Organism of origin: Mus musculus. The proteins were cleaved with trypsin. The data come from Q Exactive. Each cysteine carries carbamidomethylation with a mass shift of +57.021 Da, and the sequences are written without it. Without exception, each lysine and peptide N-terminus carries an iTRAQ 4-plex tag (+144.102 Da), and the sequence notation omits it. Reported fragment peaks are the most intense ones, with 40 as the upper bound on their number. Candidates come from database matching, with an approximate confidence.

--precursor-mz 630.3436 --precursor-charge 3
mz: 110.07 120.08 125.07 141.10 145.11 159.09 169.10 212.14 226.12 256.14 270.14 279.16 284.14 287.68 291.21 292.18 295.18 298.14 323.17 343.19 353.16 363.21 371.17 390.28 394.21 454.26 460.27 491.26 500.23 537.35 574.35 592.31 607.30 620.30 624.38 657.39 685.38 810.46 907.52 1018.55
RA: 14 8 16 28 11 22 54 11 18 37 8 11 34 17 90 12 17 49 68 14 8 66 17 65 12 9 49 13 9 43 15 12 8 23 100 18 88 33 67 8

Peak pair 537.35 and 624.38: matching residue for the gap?
The difference is 87.03, which corresponds to serine (S), residue mass 87.03.

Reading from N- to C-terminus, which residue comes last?
Lysine [K].

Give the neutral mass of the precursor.
Evaluating 3 × (m/z − 1.00728) gives 1888.009 Da.

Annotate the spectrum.
y4 = 624.38, y1 = 291.21, b5 = 685.38, internal PPQ = 323.17, y6 = 907.52, b2 = 363.21, y2 = 390.28, internal AP = 169.10, internal PAE = 298.14, b3 = 460.27, y3 = 537.35, internal PW-CO = 256.14, internal PW = 284.14, y5 = 810.46, internal AP-CO = 141.10, internal PPQPAE = 620.30, imm. W = 159.09, a5 = 657.39, internal PQ = 226.12, internal PWS = 371.17, internal PPQPA = 491.26, b1 = 292.18, internal APPQ = 394.21, cleaved tag = 145.11, y6^2 = 454.26, imm. F = 120.08, y7-H2O = 1018.55, internal PWS-H2O = 353.16

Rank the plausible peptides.
  FAPPQPAEPWSFVK (0.99)

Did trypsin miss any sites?
There are none.

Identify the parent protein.
Carboxylesterase 1C (Ces1c, P23953), residues 65 to 78; number of other genes with the same peptide: 1.

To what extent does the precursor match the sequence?
With a calculated m/z of 630.3448, the error comes to -2.0 ppm.